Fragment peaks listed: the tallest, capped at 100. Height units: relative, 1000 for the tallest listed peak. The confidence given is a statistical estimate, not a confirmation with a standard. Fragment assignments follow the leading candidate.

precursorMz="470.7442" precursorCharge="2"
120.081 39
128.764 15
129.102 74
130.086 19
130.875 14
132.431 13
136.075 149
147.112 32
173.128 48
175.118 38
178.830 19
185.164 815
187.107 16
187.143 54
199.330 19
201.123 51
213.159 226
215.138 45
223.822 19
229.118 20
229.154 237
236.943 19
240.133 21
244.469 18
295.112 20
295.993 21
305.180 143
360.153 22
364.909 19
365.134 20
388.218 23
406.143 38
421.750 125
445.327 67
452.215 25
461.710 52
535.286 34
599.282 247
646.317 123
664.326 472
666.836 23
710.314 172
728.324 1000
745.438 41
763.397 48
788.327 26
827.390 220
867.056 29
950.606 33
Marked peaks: 147.112 is y1 +K, 305.180 is y3 +TG, 452.215 is y4 +M[+15.9949], 599.282 is y5 +F, 728.324 is y6 +E, 827.390 is y7 +V, 213.159 is b2 +LV, 129.102 is y1-H2O, 130.086 is y1-NH3, 187.107 is y2-NH3, 388.218 is y4-CH4SO, 535.286 is y5-CH4SO, 664.326 is y6-CH4SO, 710.314 is y6-H2O, 763.397 is y7-CH4SO, 185.164 is a2, 201.123 is int VE-CO, 229.118 is int VE, 295.112 is int FM[+15.9949], 120.081 is immonium F
Peptide candidates:
* LVEFM[+15.9949]TGK, probability 99%
Mods: oxidation on M5; Elemental formula: C42H69N9O13S; Precursor error: +0.3 ppm; Bonds covered: 6 of 7; Order taken from the database: T6-G7

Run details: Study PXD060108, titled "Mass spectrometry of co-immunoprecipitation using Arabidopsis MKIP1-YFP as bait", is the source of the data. Sample source (organism): Arabidopsis thaliana. Conditions of this sample: strain: Col-0; extract: anti-YFP co-immunoprecipitate. Proteins were cut into peptides with trypsin. MS used: Q Exactive. These are deconvoluted peaks, so an ion of higher charge, the precursor included, can appear at its 1+ m/z.